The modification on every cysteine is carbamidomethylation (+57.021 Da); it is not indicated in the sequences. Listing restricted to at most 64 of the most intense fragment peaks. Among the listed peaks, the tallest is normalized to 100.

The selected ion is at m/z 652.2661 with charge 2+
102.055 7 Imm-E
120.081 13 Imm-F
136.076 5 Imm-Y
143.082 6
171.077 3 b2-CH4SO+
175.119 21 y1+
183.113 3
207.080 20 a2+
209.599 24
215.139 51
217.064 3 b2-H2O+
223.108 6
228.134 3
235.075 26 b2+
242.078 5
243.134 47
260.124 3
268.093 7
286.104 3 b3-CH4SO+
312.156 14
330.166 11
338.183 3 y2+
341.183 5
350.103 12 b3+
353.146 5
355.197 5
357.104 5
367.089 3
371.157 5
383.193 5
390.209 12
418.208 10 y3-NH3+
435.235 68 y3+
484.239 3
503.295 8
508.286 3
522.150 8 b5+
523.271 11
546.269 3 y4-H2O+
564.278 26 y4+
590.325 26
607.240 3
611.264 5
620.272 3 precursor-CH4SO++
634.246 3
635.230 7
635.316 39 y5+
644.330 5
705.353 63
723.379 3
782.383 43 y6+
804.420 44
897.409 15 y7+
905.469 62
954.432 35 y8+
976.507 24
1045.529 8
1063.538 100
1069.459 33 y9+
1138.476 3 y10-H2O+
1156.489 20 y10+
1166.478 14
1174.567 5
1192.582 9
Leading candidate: M[Oxidation]SDGDFAEPYR
Match probability: 99%
Other possibilities: none
PTMs: oxidation on M1 | Elemental formula: C55H78N14O21S | Calculated mass: 1302.5187 Da | Mass error: -0.8 ppm | Matched intensity: 40% | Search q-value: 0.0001 | Protein: Slr0773 protein (slr0773, Q55608) | Residues: 98-108 | Species: Synechocystis sp. | Observed mass: 1302.518 Da

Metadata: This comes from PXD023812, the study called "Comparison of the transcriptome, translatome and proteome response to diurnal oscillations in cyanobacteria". Species: Synechocystis sp. PCC 6803 substr. GT-I. Sample conditions: strain: PCC 6803 substrain GT-I; material: cells; medium: BG-11; setting: turbidostat photobioreactor, artificial day-night light regime, 7% CO2. Peptides were produced with trypsin as the protease. Tandem mass spectra were obtained on Q Exactive HF by means of HCD fragmentation.